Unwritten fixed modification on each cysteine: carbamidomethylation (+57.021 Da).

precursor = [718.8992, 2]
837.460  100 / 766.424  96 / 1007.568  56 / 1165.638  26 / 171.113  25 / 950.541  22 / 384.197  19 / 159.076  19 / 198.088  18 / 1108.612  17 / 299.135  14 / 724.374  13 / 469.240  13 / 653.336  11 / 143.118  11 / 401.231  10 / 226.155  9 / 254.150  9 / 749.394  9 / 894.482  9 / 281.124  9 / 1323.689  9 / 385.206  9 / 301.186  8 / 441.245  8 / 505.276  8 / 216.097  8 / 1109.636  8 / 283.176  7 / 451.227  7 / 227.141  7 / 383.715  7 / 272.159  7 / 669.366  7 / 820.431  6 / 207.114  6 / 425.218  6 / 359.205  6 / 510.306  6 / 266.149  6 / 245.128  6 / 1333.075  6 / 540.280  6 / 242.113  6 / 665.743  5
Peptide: LGTGTGIAPFRSFL
Assignment confidence: very strong, 99%
Other possibilities: none
Modified residues: none
Calculated mass: 1435.7823 Da
Mass error: +1.0 ppm
Share of listed intensity explained: 71%
Fragment matches: {"y7+": 837.460, "y6+": 766.424, "y9+": 1007.568, "y11+": 1165.638, "b2+": 171.113, "y8+": 950.541, "int(GT)": 159.076, "int(GTG-H2O)": 198.088, "y10+": 1108.612, "b6-H2O+": 469.240, "a2+": 143.118, "int(PFR)": 401.231, "b3-H2O+": 254.150, "y6-NH3+": 749.394, "y13+": 1323.689, "y4-NH3+": 505.276, "int(GTG)": 216.097, "b3+": 272.159, "y5+": 669.366, "y7-NH3+": 820.431, "int(PF)": 245.128}

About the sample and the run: Sample from Medicago x varia. Peptides from in vitro digestion extracted as in published meat-digestion protocol; identification by high-resolution LC-MS/MS (LTQ Orbitrap Velos, Q Exactive HF), label-free quantitation of peptidomic and proteomic data. Proteolytic digestion was not part of the sample preparation.